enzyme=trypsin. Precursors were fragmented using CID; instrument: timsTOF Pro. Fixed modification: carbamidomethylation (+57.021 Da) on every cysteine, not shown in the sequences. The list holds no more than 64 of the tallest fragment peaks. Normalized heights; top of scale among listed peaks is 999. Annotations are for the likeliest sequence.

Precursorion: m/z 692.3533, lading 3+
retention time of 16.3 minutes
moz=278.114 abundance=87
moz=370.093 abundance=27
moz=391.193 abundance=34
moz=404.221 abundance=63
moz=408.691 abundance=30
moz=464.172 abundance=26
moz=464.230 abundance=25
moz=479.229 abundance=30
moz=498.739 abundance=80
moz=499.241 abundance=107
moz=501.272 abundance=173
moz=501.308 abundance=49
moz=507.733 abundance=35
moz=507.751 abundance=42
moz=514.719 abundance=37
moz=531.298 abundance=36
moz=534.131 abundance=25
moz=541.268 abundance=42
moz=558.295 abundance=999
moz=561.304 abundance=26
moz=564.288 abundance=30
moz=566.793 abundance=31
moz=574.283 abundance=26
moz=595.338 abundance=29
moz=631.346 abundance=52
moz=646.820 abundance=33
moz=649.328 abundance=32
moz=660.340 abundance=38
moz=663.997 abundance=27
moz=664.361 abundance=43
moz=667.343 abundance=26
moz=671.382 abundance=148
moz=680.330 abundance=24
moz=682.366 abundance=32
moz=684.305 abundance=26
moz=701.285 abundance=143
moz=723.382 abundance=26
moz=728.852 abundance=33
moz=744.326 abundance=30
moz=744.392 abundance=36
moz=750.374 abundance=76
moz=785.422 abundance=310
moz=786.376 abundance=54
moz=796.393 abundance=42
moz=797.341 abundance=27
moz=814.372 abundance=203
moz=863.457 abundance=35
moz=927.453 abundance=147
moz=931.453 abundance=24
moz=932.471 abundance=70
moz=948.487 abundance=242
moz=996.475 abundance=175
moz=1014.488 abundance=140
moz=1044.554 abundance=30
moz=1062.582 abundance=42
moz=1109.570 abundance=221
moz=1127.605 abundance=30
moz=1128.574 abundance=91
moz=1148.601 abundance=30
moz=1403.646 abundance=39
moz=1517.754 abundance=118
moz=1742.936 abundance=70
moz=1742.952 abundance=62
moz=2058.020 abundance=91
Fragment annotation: [(278.114, "int YN"), (391.193, "int LYN"), (404.221, "y4"), (464.230, "b8++"), (498.739, "b9-H2O++"), (499.241, "b9-NH3++"), (501.272, "y5"), (507.751, "b9++"), (541.268, "y6-NH3"), (558.295, "y6"), (564.288, "b10++"), (595.338, "int PDK[Formyl]II"), (631.346, "y12++"), (671.382, "y7"), (701.285, "b6"), (750.374, "b13-H2O++"), (785.422, "y8"), (786.376, "a7"), (797.341, "b7-NH3"), (814.372, "b7"), (863.457, "y16-NH3++"), (927.453, "b8"), (931.453, "y9-NH3"), (948.487, "y9"), (996.475, "b9-H2O"), (1014.488, "b9"), (1044.554, "y10-NH3"), (1109.570, "b10-H2O"), (1148.601, "y11"), (1517.754, "b13"), (1742.936, "y16")]
Peptide: ANM[Oxidation]PDK[Formyl]IISLYNIGPAASR
Confidence: leaning
Next best: none found